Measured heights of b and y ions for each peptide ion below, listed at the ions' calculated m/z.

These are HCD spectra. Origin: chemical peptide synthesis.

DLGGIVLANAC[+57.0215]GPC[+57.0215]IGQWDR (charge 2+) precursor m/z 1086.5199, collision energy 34
175.119 (977) = y1, 229.118 (266) = b2
343.161 (1000) = b4, 456.245 (410) = b5
661.305 (357) = y5, 1088.494 (492) = y9
1248.525 (368) = y10

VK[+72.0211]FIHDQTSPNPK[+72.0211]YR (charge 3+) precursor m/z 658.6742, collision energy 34
175.119 (530) = y1, 300.192 (302) = b2
318.179 (212) = y4++, 338.182 (112) = y2
406.719 (44) = b6++, 423.727 (183) = y6++
470.748 (87) = b7++, 521.272 (46) = b8++
538.298 (47) = y3, 635.351 (908) = y4
697.403 (88) = b5, 707.839 (157) = y11++
749.394 (194) = y5, 812.430 (106) = b6
837.915 (64) = y13++, 846.447 (1000) = y6
933.479 (189) = y7, 937.973 (70) = y14++
940.489 (80) = b7, 1034.526 (135) = y8
1128.568 (58) = b9, 1162.585 (76) = y9
1277.612 (110) = y10, 1414.671 (58) = y11

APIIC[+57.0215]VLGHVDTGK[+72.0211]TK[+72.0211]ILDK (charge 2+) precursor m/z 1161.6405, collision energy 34
147.113 (573) = y1, 169.097 (738) = b2
262.140 (375) = y2, 282.181 (1000) = b3
375.224 (466) = y3, 395.265 (270) = b4
488.308 (474) = y4, 789.472 (204) = y6
1147.657 (251) = y9, 1333.693 (173) = b13
1498.811 (296) = y12, 1555.833 (545) = y13

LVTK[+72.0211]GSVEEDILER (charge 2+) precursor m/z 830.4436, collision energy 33
175.119 (256) = y1, 213.160 (146) = b2
304.162 (27) = y2, 314.207 (48) = b3
417.246 (74) = y3, 530.330 (130) = y4
645.357 (79) = y5, 673.844 (22) = y11++
724.367 (22) = y12++, 774.399 (110) = y6
903.442 (243) = y7, 1002.510 (133) = y8
1089.542 (239) = y9, 1146.564 (1000) = y10
1346.680 (150) = y11, 1447.728 (248) = y12

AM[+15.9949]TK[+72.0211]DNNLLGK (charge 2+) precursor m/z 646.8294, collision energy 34
147.113 (279) = y1, 204.134 (1000) = y2
219.080 (429) = b2, 317.218 (542) = y3
320.127 (124) = b3, 430.302 (120) = y4
487.269 (88) = y8++, 537.793 (67) = y9++
544.345 (86) = y5, 611.311 (60) = y10++
658.388 (308) = y6, 773.415 (653) = y7
863.356 (59) = b7, 973.531 (405) = y8
1074.579 (981) = y9

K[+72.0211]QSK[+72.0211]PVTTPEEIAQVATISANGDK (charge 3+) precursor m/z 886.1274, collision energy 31
147.113 (191) = y1, 262.140 (86) = y2
308.669 (26) = b4++, 319.161 (136) = y3
329.182 (297) = b2, 357.195 (34) = b5++
416.214 (122) = b3, 433.204 (310) = y4
457.253 (40) = b7++, 504.241 (345) = y5
591.273 (961) = y6, 616.330 (622) = b4
685.346 (67) = b11++, 704.357 (342) = y7
713.383 (22) = b5, 741.888 (95) = b12++
805.405 (517) = y8, 812.451 (395) = b6
821.918 (31) = y16++, 872.442 (30) = y17++
876.442 (1000) = y9, 890.970 (42) = b15++
913.499 (425) = b7, 922.965 (33) = y18++
926.489 (17) = b16++, 975.511 (450) = y10
1014.547 (646) = b8, 1103.569 (379) = y11
1111.599 (33) = b9, 1112.589 (34) = b20++
1169.610 (61) = b21++, 1174.606 (400) = y12
1240.642 (22) = b10, 1287.690 (144) = y13
1369.685 (189) = b11, 1416.733 (10) = y14
1553.806 (17) = b13, 1642.828 (6) = y16

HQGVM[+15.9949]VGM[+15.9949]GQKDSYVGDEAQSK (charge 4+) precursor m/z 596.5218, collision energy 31
147.113 (203) = y1, 211.611 (16) = b4++
234.145 (204) = y2, 266.125 (111) = b2
285.129 (204) = b5++, 323.146 (25) = b3
334.663 (27) = b6++, 362.203 (64) = y3
363.174 (69) = b7++, 367.669 (11) = y7++
422.215 (281) = b4, 433.241 (204) = y4
434.197 (2) = b12+++, 436.691 (18) = b8++
463.208 (8) = b13+++, 465.202 (39) = b9++
529.231 (55) = b10++, 562.283 (259) = y5
569.250 (277) = b5, 593.279 (6) = b11++
650.792 (76) = b12++, 663.812 (7) = y12++
668.318 (137) = b6, 677.310 (204) = y6
694.308 (386) = b13++, 717.314 (32) = b20+++
725.340 (66) = b7, 734.332 (1000) = y7
756.352 (41) = y14++, 775.840 (214) = b14++
825.374 (22) = b15++, 829.870 (20) = y15++
833.400 (172) = y8, 853.885 (10) = b16++
858.381 (58) = y16++, 872.375 (33) = b8
907.915 (20) = y17++, 929.397 (17) = b9
981.433 (161) = y18++, 996.463 (12) = y9
1011.438 (23) = b19++, 1057.455 (26) = b10
1075.468 (29) = b20++, 1185.550 (8) = b11
1326.617 (6) = y12

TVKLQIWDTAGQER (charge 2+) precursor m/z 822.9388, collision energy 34
175.119 (285) = y1, 201.123 (118) = b2
304.162 (73) = y2, 432.220 (51) = y3
489.242 (210) = y4, 538.262 (22) = y9++
560.279 (123) = y5, 661.326 (617) = y6
772.415 (23) = y13++, 776.353 (440) = y7
962.433 (1000) = y8, 1075.517 (474) = y9
1203.575 (182) = y10

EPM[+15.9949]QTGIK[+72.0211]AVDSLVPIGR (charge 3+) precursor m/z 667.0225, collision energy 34
175.119 (90) = y1, 221.642 (83) = y4++
232.140 (70) = y2, 271.176 (17) = y5++
345.224 (46) = y3, 371.235 (70) = y7++
442.277 (1000) = y4, 487.237 (102) = b8++
502.197 (6) = b4, 522.755 (65) = b9++
541.346 (470) = y5, 572.289 (10) = b10++
603.244 (26) = b5, 654.430 (170) = y6
660.266 (34) = b6, 741.462 (385) = y7
773.350 (144) = b7, 856.489 (620) = y8
955.557 (167) = y9, 973.466 (104) = b8
1026.594 (144) = y10, 1044.503 (150) = b9
1143.571 (16) = b10, 1226.710 (15) = y11
1345.630 (13) = b12

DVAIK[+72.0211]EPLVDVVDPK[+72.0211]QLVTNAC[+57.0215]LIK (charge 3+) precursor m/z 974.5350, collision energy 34
147.113 (213) = y1, 215.103 (768) = b2
260.197 (205) = y2, 286.140 (1000) = b3
373.281 (82) = y3, 399.224 (189) = b4
599.340 (180) = b5, 728.383 (222) = b6
938.519 (103) = b8, 1031.592 (150) = y9
1037.588 (105) = b9